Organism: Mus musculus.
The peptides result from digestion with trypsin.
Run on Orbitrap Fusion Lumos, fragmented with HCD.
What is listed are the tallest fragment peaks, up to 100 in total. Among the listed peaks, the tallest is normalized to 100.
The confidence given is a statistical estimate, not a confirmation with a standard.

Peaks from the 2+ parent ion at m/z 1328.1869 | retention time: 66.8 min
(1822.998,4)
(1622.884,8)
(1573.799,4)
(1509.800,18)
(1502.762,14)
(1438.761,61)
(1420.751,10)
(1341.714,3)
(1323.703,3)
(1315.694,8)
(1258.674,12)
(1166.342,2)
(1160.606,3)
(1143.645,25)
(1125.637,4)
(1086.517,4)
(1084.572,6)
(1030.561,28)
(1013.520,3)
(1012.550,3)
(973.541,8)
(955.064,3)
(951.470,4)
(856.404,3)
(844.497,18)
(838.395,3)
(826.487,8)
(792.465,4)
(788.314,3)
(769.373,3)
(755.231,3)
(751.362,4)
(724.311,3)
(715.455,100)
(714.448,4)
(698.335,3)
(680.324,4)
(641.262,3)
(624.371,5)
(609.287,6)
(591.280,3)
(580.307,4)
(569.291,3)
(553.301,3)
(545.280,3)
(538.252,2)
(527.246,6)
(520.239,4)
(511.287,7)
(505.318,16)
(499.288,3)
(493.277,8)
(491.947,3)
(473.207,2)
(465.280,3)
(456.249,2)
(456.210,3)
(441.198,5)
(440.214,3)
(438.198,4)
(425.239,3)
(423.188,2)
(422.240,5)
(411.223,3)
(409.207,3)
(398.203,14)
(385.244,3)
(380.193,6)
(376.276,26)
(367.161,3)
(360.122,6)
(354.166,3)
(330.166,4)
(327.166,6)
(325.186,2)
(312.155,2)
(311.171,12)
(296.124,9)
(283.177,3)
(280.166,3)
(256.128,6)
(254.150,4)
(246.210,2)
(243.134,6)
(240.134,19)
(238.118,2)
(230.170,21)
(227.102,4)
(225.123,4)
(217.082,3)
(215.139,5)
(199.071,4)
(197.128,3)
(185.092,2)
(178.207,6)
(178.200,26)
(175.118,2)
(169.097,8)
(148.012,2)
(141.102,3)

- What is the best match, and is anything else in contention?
  ELESPAAASLLAPM[Oxidation]DLGEEPLEK[TMT6plex] (strong)

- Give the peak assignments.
  y1 (376.276), y2 (505.318), y4 (715.455), y5 (844.497), y6 (973.541), y7 (1030.561), y8 (1143.645), y9 (1258.674), y11 (1502.762), y12 (1573.799), b2 (243.134), b7 (698.335), b8 (769.373), b9 (856.404), y5-H2O (826.487), y7-H2O (1012.550), y8-H2O (1125.637), y10-CH4SO (1341.714), y11-CH4SO (1438.761), y12-CH4SO (1509.800), y13-CH4SO (1622.884), y15-CH4SO (1822.998), b2-H2O (225.123), b3-H2O (354.166), b4-H2O (441.198), b5-H2O (538.252), b6-H2O (609.287), b7-H2O (680.324), b8-H2O (751.362), b9-H2O (838.395), b10-H2O (951.470), a2 (215.139), PA-CO internal (141.102), PA internal (169.097), SP internal (185.092), ES-H2O internal (199.071), ES internal (217.082), EP internal (227.102), SPA-H2O internal (238.118), PAA internal (240.134), SPA internal (256.128), PAAA internal (311.171), LES-H2O internal (312.155), SPAA internal (327.166), LES internal (330.166), PM[Oxidation]D internal (360.122), ASLL internal (385.244), PAAAS internal (398.203), PM[Oxidation]DL internal (473.207), PAAASL internal (511.287), tag ion (230.170)

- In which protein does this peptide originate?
  Ectonucleotide pyrophosphatase/phosphodiesterase family member 1 (Enpp1, P06802), residues 22 to 44.

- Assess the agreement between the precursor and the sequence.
  Calculated m/z: 1328.1855; error: +1.1 ppm.

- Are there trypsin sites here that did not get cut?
  The peptide contains none.